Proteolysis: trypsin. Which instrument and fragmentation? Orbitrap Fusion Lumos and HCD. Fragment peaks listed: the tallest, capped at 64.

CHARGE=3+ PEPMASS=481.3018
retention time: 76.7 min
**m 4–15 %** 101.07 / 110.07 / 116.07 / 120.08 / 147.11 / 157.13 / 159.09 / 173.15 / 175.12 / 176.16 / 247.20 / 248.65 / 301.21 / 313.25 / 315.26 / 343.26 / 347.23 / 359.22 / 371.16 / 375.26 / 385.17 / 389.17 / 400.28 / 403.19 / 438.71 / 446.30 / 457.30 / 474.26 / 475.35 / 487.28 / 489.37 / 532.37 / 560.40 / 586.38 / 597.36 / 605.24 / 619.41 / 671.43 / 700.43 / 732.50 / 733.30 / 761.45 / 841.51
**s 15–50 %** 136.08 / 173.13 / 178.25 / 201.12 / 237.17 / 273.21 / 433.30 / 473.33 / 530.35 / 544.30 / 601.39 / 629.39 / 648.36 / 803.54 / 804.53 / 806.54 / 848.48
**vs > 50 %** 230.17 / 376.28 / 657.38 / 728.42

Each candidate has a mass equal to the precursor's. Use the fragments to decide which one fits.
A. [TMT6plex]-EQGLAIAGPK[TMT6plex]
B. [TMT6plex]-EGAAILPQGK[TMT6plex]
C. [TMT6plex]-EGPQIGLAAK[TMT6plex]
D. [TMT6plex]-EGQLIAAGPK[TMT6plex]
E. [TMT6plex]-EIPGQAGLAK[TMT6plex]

A, peptide [TMT6plex]-EQGLAIAGPK[TMT6plex]. Number of matched b and y ions: 11 for A, 4 for B, 2 for C, 9 for D and 3 for E.

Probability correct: 99%
Assigned peaks: 230.17 (cleaved tag) | 728.42 (b5) | 376.28 (y1) | 657.38 (b4) | 473.33 (y2) | 544.30 (b3) | 530.35 (y3) | 601.39 (y4) | 237.17 (y2++) | 629.39 (a4) | 700.43 (a5) | 359.22 (b1) | 487.28 (b2) | 841.51 (b6) | 101.07 (immonium Q)